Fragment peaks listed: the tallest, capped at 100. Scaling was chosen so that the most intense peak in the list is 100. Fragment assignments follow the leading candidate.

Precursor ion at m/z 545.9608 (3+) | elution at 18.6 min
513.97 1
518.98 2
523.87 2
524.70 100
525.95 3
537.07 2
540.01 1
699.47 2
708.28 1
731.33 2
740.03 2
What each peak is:
b11++: 731.33
Likeliest peptide: (tmt)-QVSTAM(ox)AEEIRR, probability 0.60
Observed mass: 1634.861 Da

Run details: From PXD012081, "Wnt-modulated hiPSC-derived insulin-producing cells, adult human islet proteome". The sample originates from Homo sapiens. Proteolysis was carried out with trypsin. Spectra from Orbitrap Fusion, fragmentation method CID. Fragment masses are of low resolution, good to about 0.5 m/z.